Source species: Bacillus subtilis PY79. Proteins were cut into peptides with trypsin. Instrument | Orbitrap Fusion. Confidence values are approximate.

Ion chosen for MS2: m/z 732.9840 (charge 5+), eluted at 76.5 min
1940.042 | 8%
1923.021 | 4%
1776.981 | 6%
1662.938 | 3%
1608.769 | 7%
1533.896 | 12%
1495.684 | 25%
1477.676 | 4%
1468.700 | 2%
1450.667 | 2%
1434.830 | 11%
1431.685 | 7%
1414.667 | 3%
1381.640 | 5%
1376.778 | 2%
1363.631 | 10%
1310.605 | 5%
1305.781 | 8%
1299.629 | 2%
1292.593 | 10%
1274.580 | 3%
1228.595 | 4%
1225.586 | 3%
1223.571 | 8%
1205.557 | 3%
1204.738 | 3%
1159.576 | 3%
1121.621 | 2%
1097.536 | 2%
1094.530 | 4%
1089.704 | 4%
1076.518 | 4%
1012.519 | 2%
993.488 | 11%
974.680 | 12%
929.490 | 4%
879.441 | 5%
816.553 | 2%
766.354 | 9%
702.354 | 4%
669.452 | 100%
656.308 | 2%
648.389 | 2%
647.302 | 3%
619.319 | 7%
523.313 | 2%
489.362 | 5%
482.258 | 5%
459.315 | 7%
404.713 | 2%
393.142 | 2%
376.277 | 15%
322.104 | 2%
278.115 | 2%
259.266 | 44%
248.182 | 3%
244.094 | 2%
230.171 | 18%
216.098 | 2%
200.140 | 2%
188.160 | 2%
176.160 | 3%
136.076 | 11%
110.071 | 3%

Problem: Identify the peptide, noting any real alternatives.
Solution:
1. [+229.1629]-HDHM[+15.9949]INTESANIIYNEVETDDK[+229.1629]QLK[+229.1629] - near certain, 99%

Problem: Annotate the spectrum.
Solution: y1 = 376.277, y2 = 489.362, y4 = 974.680, y5 = 1089.704, y6 = 1204.738, y7 = 1305.781, y8 = 1434.830, y9 = 1533.896, y10 = 1662.938, y11 = 1776.981, y12 = 1940.042, b2 = 482.258, b3 = 619.319, b4 = 766.354, b5 = 879.441, b6 = 993.488, b7 = 1094.530, b8 = 1223.571, b9 = 1310.605, b10 = 1381.640, b11 = 1495.684, b12 = 1608.769, y12-17 = 1923.021, b4-64 = 702.354, b7-18 = 1076.518, b8-64 = 1159.576, b8-18 = 1205.557, b9-18 = 1292.593, b10-18 = 1363.631, b11-64 = 1431.685, b11-18 = 1477.676, int NT = 216.098, int NE = 244.094, int YN = 278.115, imm H = 110.071, imm Y = 136.076, intact tag = 230.171

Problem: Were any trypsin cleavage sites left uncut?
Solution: 1 in total, after K22.

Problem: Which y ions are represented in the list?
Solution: y1, y2, y4, y5, y6, y7, y8, y9, y10, y11 and y12.

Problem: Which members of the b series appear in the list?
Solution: b2, b3, b4, b5, b6, b7, b8, b9, b10, b11 and b12.